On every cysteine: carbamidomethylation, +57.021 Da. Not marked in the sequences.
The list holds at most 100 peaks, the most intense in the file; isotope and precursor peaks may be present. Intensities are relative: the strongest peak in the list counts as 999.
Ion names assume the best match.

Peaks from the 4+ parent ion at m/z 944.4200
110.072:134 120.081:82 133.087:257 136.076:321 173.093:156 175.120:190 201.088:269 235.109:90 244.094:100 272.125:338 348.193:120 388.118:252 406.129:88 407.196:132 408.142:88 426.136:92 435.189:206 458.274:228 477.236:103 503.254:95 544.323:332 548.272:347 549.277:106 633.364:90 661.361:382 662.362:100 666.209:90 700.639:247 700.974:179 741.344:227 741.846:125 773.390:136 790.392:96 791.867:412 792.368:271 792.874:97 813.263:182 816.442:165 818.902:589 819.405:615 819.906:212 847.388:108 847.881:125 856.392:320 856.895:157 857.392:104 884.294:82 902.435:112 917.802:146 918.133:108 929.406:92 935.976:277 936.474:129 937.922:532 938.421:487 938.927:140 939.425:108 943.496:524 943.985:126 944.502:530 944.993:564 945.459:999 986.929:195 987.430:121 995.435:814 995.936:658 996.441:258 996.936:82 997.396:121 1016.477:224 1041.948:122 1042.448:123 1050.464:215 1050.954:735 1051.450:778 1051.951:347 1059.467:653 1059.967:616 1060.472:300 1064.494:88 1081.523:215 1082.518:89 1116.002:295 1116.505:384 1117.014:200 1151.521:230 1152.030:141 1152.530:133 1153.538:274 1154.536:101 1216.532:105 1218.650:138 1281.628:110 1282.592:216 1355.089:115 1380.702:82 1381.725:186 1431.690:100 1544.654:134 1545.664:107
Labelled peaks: [(110.072, "imm H"), (136.076, "imm Y"), (173.093, "a2"), (175.120, "y1"), (201.088, "b2"), (235.109, "internal-AY"), (244.094, "internal-QD"), (272.125, "b3"), (348.193, "internal-AYL"), (388.118, "internal-EEM(ox)-H2O"), (406.129, "internal-EEM(ox)"), (407.196, "a4"), (408.142, "internal-YDE"), (426.136, "internal-M(ox)YD"), (435.189, "b4"), (477.236, "internal-EAYL"), (544.323, "y4"), (548.272, "b5"), (549.277, "b5 iso1"), (633.364, "a6"), (661.361, "b6"), (662.362, "b6 iso1"), (741.344, "y12^2+"), (741.846, "y12^2+ iso1"), (773.390, "y6"), (790.392, "b7"), (791.867, "y13^2+"), (792.368, "y13^2+ iso1"), (792.874, "y13^2+ iso2"), (847.388, "y14-H2O^2+"), (847.881, "y14-NH3^2+"), (856.392, "y14^2+"), (856.895, "y14^2+ iso1"), (857.392, "y14^2+ iso2"), (902.435, "y7"), (929.406, "y15-NH3^2+"), (937.922, "y15^2+"), (938.421, "y15^2+ iso1"), (938.927, "y15^2+ iso2"), (939.425, "y15^2+ iso3"), (986.929, "y16-NH3^2+"), (987.430, "y16-NH3^2+ iso1"), (995.435, "y16^2+"), (995.936, "y16^2+ iso1"), (996.441, "y16^2+ iso2"), (996.936, "y16^2+ iso3"), (1016.477, "y8"), (1050.464, "y17-H2O^2+"), (1050.954, "y17-NH3^2+"), (1051.450, "y17-NH3^2+ iso1"), (1051.951, "y17-NH3^2+ iso2"), (1059.467, "y17^2+"), (1059.967, "y17^2+ iso1"), (1060.472, "y17^2+ iso2"), (1116.002, "y18^2+"), (1116.505, "y18^2+ iso1"), (1117.014, "y18^2+ iso2"), (1151.521, "y19^2+"), (1152.030, "y19^2+ iso1"), (1152.530, "y19^2+ iso2"), (1153.538, "y9"), (1154.536, "y9 iso1"), (1282.592, "y10"), (1355.089, "y22^2+"), (1544.654, "b13"), (1545.664, "b13 iso1")]
Top candidate: AEAYLIEEM(ox)YDEAIQDYETAQEHNENDQQIR
Chance of being right: 99%
PTMs: oxidation on M9; Formula: C159H236N42O63S; Precursor error: +6.2 ppm; Cleavages seen: 22 of 30; Source protein: DnaJ homolog subfamily C member 3 (DNAJC3, Q13217); Stretches of unproven order: A1-E2, E8-M9, Y10-E12, A20-Q21, N26-D27, Q28-I30

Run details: The specimen is from Homo sapiens. Protein cleavage by trypsin. Precursors were fragmented using HCD.